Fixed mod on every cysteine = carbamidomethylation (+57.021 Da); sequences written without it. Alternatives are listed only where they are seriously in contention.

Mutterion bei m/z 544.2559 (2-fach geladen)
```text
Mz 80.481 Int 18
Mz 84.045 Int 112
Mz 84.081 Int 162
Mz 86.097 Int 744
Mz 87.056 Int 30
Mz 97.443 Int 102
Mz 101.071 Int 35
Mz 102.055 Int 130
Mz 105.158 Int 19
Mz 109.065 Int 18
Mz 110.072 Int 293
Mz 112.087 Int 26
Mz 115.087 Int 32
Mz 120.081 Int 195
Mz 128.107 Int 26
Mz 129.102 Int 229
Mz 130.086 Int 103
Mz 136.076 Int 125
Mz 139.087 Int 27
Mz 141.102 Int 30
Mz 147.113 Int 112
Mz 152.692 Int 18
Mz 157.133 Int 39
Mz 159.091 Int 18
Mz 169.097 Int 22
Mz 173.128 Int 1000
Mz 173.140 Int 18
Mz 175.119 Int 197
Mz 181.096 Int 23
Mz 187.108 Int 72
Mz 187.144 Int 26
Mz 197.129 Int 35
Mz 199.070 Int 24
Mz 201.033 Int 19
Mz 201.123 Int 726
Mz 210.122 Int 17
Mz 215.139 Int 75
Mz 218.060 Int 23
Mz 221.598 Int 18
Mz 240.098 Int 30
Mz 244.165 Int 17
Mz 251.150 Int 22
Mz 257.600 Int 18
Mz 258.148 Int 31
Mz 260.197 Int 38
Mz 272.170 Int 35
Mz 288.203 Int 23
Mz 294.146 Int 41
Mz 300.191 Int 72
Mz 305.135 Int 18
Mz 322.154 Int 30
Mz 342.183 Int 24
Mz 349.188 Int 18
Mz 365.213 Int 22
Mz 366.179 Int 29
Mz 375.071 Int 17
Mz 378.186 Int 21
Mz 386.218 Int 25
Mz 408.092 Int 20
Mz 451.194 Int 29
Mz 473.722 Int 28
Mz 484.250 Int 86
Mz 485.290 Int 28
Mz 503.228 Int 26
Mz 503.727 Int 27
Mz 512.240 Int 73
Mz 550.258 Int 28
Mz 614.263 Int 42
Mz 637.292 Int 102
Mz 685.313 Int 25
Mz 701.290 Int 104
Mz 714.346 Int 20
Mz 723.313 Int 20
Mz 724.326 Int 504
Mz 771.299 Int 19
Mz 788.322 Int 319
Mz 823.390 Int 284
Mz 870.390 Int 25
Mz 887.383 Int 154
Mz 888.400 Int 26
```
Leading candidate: SLVSSYEM(+15.99)R (firm, 99%)
Modifications: oxidation on M8
Calculated mass: 1086.5016 Da
Precursor error: -4.0 ppm
Backbone bonds with an ion: 7 of 8
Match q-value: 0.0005
Source protein: Tsc22 domain family, member 4 (Tsc22d4, D3YZZ4)
Protein positions: 10-18
Protein's organism: Mus musculus
Neutral mass: 1086.497 Da
Fragment annotation: 84.05 imm E-H2O, 86.10 imm L/I, 102.06 imm E, 112.09 imm R-NH3, 136.08 imm Y, 169.10 VS-H2O internal, 173.13 a2+, 175.12 y1+, 187.11 VS internal, 201.12 b2+, 300.19 b3+, 322.15 y2+, 451.19 y3+, 550.26 y4-CH4SO+, 614.26 y4+, 637.29 y5-CH4SO+, 701.29 y5+, 724.33 y6-CH4SO+, 771.30 y6-NH3+, 788.32 y6+, 823.39 y7-CH4SO+, 887.38 y7+

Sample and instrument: The sample was taken from Mus musculus. The protease used was trypsin. MS2 spectra: HCD, acquired on Q Exactive Plus.